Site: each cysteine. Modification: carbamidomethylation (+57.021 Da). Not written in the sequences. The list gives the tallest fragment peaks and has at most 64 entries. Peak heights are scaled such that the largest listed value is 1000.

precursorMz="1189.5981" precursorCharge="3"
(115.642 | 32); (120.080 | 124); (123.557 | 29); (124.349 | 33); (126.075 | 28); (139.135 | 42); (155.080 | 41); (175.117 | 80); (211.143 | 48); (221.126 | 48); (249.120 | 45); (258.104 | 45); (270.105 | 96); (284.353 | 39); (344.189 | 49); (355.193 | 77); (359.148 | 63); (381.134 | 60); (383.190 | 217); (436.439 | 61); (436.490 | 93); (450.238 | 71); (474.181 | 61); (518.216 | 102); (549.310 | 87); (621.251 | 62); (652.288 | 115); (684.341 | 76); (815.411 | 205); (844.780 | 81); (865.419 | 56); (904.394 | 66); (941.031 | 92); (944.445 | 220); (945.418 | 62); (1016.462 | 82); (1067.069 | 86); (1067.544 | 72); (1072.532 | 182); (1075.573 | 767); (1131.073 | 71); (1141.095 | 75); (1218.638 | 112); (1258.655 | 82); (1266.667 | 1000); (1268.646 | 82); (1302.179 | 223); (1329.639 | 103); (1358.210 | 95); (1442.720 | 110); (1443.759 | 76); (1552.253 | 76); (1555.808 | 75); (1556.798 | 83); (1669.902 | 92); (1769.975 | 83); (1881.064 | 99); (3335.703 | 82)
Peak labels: 175.117 [y1 +R], 450.238 [y3 +FQ], 549.310 [y4 +V], 815.411 [y6 +HE], 944.445 [y7 +E], 1072.532 [y8 +K], 1329.639 [y10 +QE], 1442.720 [y11 +L], 1555.808 [y12 +L], 1881.064 [y15 +IVL], 941.031 [y15^2+], 1075.573 [y18^2+ +PGD], 1266.667 [y22^2+], 1302.179 [y23^2+ +A], 1552.253 [y28^2+], 1067.069 [y18-NH3^2+], 1131.073 [y19-H2O^2+], 344.189 [b3-H2O], 945.418 [b9-H2O], 1016.462 [b10-H2O], 155.080 [internal PG], 221.126 [internal TF-CO], 249.120 [internal TF], 258.104 [internal QE], 270.105 [internal PGD], 383.190 [internal PGVE], 120.080 [imm. F], 1556.798 [y12 isotope]
Proposed peptides: {"ITFTGEADQAPGVEPGDIVLLLQEKEHEVFQR at M+1": 0.90}
Mods: none
Calculated mass: 3564.8100 Da
Matched intensity: 68%
Source protein: DnaJ homolog subfamily A member 2 (DNAJA2, O60884)
Taxon: Homo sapiens
Observed mass: 3565.772 Da (M+1 peak)
Stretches of unproven order: I1-T4, G5-Q9, P11-E14, P15-D17, I18-L20, Q23-E24, H27-E28, F30-Q31

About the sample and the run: The sample was sourced from Homo sapiens. enzyme=trypsin. Precursor fragmentation: HCD.